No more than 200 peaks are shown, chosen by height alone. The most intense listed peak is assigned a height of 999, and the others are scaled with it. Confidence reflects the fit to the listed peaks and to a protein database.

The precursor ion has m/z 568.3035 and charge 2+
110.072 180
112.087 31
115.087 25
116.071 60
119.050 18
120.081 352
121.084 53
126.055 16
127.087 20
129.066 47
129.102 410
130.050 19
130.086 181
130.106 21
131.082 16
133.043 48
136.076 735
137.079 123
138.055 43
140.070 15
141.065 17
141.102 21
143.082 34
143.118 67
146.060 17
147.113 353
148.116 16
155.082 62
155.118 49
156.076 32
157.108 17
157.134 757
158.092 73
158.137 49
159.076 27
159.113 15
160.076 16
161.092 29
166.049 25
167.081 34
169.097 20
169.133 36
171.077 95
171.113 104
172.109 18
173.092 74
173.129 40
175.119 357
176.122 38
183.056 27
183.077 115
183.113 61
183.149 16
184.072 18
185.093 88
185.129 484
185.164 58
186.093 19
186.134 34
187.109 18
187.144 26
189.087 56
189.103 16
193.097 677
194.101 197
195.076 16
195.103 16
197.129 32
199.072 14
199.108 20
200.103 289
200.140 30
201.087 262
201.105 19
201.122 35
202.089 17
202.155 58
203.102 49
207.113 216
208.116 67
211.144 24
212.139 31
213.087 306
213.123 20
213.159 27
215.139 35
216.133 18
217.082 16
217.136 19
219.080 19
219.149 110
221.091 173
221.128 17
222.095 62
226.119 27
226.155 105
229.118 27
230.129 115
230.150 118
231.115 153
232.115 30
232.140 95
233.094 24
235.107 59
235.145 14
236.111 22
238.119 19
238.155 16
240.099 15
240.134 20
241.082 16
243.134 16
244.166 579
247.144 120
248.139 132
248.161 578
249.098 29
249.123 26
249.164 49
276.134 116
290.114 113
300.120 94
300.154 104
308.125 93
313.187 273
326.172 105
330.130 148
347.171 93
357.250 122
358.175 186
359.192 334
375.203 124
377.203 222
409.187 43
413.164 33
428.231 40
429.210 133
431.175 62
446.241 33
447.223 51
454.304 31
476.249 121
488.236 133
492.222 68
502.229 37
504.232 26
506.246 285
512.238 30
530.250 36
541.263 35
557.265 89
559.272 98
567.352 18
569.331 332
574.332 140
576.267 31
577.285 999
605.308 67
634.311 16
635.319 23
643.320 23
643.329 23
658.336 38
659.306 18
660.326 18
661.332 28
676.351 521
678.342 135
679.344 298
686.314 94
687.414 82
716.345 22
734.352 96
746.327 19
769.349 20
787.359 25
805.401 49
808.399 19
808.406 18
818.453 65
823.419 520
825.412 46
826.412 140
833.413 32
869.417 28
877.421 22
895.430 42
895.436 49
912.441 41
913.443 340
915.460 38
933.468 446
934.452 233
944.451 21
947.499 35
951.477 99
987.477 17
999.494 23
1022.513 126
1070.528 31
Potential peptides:
#1 LAQFVAEETK | 0.99
Chemical formula: C51H82N12O17
Monoisotopic mass: 1134.5921 Da
Explained intensity: 48%
Order taken from the database: none
Assigned peaks:
y5	577.285
a2	157.134
y2	248.161
y6	676.351
y7	823.419
b2	185.129
y8-18	933.468
y1-18	129.102
y1	147.113
imm. F	120.081
y3-18	359.192
internal AQ	200.103
y4	506.246
b3	313.187
internal AE	201.087
y8-17	934.452
y3	377.203
y1-17	130.086
internal AEE	330.130
y4-18	488.236
internal QF-28	248.139
y9	1022.513
internal QFV	375.203
internal FV	247.144
y2-18	230.150
internal QF	276.134
internal AE-18	183.077
internal FV-28	219.149
internal VAE	300.154
internal VA	171.113
y8	951.477
y5-18	559.272
internal AQF	347.171
internal AE-28	173.092
internal VA-28	143.118
internal AEET	431.175
imm. F 13C	121.084
internal FVAE	447.223
y2 13C	249.164
a2 13C	158.137
y6-18	658.336
b2 13C	186.134
internal AQFV	446.241
y1-18 13C	130.106
internal AQ 13C	201.105
internal AQ-28	172.109
internal AE 13C	202.089
y1 13C	148.116

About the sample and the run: The study's record names Spodoptera frugiperda and Trichoplusia ni. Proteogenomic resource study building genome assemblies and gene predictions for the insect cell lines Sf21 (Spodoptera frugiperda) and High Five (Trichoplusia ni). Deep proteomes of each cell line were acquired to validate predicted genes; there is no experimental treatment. Recorded for this sample: strain: Sf21; material: cells; extract: tryptic peptides, high pH reversed-phase prefractionated; method: MaxQuant Andromeda peak list, HCD FTMS. Protein digestion was performed with trypsin. Charge deconvolution was applied to those fragments whose charge was readable.